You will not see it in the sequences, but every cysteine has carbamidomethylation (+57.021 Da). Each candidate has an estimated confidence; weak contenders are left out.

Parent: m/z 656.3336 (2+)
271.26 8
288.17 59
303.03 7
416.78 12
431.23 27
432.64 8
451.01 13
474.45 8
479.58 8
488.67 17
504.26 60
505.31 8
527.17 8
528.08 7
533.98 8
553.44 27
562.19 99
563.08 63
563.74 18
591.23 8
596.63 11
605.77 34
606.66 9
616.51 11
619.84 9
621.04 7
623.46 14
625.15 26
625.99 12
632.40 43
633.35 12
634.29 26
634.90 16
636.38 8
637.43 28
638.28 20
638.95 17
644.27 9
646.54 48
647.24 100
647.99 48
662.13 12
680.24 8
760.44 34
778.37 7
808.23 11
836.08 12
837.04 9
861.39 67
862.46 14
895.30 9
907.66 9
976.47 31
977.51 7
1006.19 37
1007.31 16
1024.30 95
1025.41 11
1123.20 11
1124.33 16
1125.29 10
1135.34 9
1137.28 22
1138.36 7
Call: TSFDTQKSELR (99%)
Modifications: none; Chemical formula: C55H90N16O21; Calculated mass: 1310.6466 Da; Bonds covered: 9 of 10; Observed mass: 1310.653 Da; Stretches of unproven order: L10-R11
Explained peaks:
271.26 8 y2-NH3
288.17 59 y2
303.03 7 unknown
416.78 12 unknown
431.23 27 y7²⁺
432.64 8 unknown
451.01 13 b4
474.45 8 unknown
479.58 8 unknown
488.67 17 y8²⁺
504.26 60 y4
505.31 8 y4 isotope
527.17 8 unknown
528.08 7 unknown
533.98 8 unknown
553.44 27 unknown
562.19 99 y9²⁺
563.08 63 unknown
563.74 18 unknown
591.23 8 unknown
596.63 11 unknown
605.77 34 y10²⁺
606.66 9 unknown
616.51 11 unknown
619.84 9 unknown
621.04 7 unknown
623.46 14 unknown
625.15 26 unknown
625.99 12 unknown
632.40 43 y5
633.35 12 y5 isotope
634.29 26 unknown
634.90 16 unknown
636.38 8 unknown
637.43 28 unknown
638.28 20 unknown
638.95 17 unknown
644.27 9 unknown
646.54 48 unknown
647.24 100 precursor-H2O²⁺
647.99 48 unknown
662.13 12 unknown
680.24 8 b6
760.44 34 y6
778.37 7 unknown
808.23 11 b7
836.08 12 unknown
837.04 9 unknown
861.39 67 y7
862.46 14 y7 isotope
895.30 9 b8
907.66 9 unknown
976.47 31 y8
977.51 7 y8 isotope
1006.19 37 unknown
1007.31 16 unknown
1024.30 95 b9
1025.41 11 b9 isotope
1123.20 11 unknown
1124.33 16 unknown
1125.29 10 unknown
1135.34 9 unknown
1137.28 22 unknown
1138.36 7 unknown

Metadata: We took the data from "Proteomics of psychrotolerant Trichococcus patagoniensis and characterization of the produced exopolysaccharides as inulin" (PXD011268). Taxonomy: Trichococcus patagoniensis. Experimental condition: strain: DSM 18806T; material: cells; treatment: growth at 0 °C; extract: French press lysate, in-gel tryptic digest; fraction: gel slice b. Digestion of the proteins employed trypsin. Fragmentation by CID; spectra measured on LTQ Orbitrap. The fragment scans are low resolution (about ±0.5 m/z).